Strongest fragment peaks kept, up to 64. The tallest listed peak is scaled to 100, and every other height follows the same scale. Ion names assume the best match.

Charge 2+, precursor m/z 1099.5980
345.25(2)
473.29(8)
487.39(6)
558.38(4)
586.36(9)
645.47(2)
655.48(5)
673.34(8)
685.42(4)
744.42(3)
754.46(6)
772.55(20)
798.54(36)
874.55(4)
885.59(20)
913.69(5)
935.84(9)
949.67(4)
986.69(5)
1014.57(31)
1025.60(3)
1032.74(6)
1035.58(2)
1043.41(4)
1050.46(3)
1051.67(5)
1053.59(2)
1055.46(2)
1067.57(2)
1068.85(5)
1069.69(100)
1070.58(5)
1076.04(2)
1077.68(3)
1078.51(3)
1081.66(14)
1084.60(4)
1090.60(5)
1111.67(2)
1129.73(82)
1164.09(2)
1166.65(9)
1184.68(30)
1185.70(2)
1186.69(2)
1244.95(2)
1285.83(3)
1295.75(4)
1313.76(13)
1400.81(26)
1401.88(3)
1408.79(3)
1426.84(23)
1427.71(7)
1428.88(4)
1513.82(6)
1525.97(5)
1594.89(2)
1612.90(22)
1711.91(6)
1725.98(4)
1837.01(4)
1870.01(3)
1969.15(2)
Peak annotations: b1 at 345.25; b2 at 473.29; y5 at 487.39; a3 at 558.38; y6 or b3 at 586.36; a4 at 645.47; b4-H2O at 655.48; b4 at 673.34; y7 at 685.42; a5 at 744.42; b5-H2O at 754.46; b5 at 772.55; y8 at 798.54; b6 at 885.59; y9 at 913.69; a7 at 986.69; b7 at 1014.57; y11-H2O at 1051.67; y11 at 1069.69; y11 13C at 1070.58; parent-H2O^2+ at 1090.60; b8-H2O at 1111.67; b8 at 1129.73; y12-H2O at 1166.65; y12 at 1184.68; y12 13C at 1185.70; b9 at 1186.69; b10 at 1285.83; y13-H2O at 1295.75; y13 at 1313.76; b11 at 1400.81; b11 13C at 1401.88; y14-H2O at 1408.79; y14 at 1426.84; y14 13C at 1427.71; b12 at 1513.82; y15 at 1525.97; y16 or b13 at 1612.90; b14 at 1711.91; y17 at 1725.98; y18-NH3 at 1837.01; b16 at 1870.01
Call: [+229.1629]-DQLSVLEN[+0.9840]GVDIVVGTPGR
Certainty: high
PTMs: a TMT 6/10/11-plex tag on the N-terminus and deamidation on N8; Elemental formula: C92[13C]4H161N24[15N]O33; Monoisotopic mass: 2197.1793 Da; Share of listed intensity explained: 87%; Bond coverage: 13 of 18; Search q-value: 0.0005; From protein: ATP-dependent RNA helicase DDX1 (DDX1, Q92499)

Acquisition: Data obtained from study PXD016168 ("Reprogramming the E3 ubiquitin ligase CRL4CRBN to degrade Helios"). Derived from Homo sapiens. Sample conditions: run type: fraction series; strain: Jurkat; material: cells; health: T-cell acute lymphoblastic leukemia cell line; time: 4 hours; tmt channels: vehicle (DMSO) x3, ALV1 1 µM, ALV2 1 µM; fraction: 16. Proteins were digested with trypsin. Tandem mass spectra were obtained on Orbitrap Fusion Lumos by means of CID fragmentation. Expect fragment mass errors of up to 0.5 m/z.